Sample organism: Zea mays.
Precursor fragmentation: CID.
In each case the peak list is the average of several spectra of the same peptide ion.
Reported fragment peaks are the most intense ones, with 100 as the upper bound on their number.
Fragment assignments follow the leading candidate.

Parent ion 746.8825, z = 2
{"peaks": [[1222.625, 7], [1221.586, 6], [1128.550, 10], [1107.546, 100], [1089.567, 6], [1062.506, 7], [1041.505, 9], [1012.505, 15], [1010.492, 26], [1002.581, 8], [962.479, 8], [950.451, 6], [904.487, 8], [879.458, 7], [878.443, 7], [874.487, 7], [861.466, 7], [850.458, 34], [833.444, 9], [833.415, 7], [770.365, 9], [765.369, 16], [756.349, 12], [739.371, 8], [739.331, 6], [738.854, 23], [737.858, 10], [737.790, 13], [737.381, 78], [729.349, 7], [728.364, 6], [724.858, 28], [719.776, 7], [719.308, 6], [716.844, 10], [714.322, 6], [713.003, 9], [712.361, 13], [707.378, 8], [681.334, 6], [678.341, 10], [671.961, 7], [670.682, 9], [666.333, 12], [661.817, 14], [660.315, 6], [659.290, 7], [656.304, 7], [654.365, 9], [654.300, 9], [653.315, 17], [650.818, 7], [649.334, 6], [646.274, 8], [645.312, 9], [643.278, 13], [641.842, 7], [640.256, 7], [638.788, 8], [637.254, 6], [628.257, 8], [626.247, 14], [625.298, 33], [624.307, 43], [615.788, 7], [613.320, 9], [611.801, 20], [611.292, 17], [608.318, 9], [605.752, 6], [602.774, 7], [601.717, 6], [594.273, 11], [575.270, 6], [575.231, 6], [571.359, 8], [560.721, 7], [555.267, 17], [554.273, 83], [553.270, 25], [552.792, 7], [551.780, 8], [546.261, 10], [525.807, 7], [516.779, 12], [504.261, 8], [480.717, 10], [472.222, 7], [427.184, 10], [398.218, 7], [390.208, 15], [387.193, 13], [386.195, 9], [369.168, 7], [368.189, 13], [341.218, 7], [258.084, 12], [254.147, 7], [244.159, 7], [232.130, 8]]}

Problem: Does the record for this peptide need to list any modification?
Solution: Affirmative: carbamidomethylation on C6.

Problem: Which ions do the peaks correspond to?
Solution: {"244.159": "a3", "254.147": "b3-H2O", "258.084": "internal PC(cam)", "368.189": "b4-H2O", "369.168": "b4-NH3", "386.195": "b4", "387.193": "internal C(cam)IL", "390.208": "y3", "553.270": "y4", "554.273": "y9^2+", "602.774": "y10-NH3^2+", "611.292": "y10^2+", "611.801": "y10^2+ M+1", "624.307": "y5", "626.247": "b6-NH3", "643.278": "b6", "653.315": "y11-NH3^2+", "661.817": "y11^2+", "728.364": "a7", "737.381": "y6", "737.858": "parent-H2O^2+", "739.331": "b7-NH3", "756.349": "b7", "833.444": "y7-NH3", "850.458": "y7", "1010.492": "y8", "1107.546": "y9", "1221.586": "y10"}

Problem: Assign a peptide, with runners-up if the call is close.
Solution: GITNPC(cam)ILAYQSR
Est. probability: 0.99

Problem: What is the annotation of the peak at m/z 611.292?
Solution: The peak at m/z 611.292 is y10^2+: the last 10 residues (NPCILAYQSR), charge 2+.